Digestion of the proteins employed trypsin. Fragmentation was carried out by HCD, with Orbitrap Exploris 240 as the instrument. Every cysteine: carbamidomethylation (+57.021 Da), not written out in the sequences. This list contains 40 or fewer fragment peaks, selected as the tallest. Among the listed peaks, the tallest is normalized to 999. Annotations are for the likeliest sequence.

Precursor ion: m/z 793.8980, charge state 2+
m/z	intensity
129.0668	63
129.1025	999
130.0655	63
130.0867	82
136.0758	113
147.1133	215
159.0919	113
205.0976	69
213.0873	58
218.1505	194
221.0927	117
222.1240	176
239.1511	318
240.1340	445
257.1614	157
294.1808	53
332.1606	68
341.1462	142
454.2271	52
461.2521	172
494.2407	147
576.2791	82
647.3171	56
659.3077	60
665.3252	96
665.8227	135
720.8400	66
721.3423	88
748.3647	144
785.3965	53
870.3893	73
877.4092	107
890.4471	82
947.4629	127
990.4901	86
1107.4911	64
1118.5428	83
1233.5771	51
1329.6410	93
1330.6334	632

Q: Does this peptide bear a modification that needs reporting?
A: Yes. Modification(s): deamidation on Q7.

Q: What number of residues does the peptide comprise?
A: A total of 14 residues.

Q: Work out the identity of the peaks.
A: 129.1025 -> y1-H2O | 1330.6334 -> y12 | 240.1340 -> b2-NH3 | 239.1511 -> b2-H2O | 147.1133 -> y1 | 218.1505 -> y2 | 461.2521 -> y4 | 257.1614 -> b2 | 748.3647 -> y7 | 341.1462 -> internal QPD | 665.8227 -> y12++ | 159.0919 -> immonium W | 877.4092 -> y8 | 721.3423 -> y13-NH3++ | 990.4901 -> y9 | 1118.5428 -> y10 | 130.0867 -> y1-NH3 | 576.2791 -> y5 | 720.8400 -> b13++ | 213.0873 -> internal PD | 647.3171 -> y6 | 1233.5771 -> y11

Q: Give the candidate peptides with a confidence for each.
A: KQPDQLQ[Deamidated]TADGWAK - 99%

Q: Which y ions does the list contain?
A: y1, y2, y4, y5, y6, y7, y8, y9, y10, y11 and y12.

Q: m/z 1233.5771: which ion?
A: The annotation at m/z 1233.5771 is y11, which stands for the last 11 residues (DQLQTADGWAK), charge 1+.

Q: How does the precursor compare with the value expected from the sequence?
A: Calc. m/z 793.8941, error +4.9 ppm.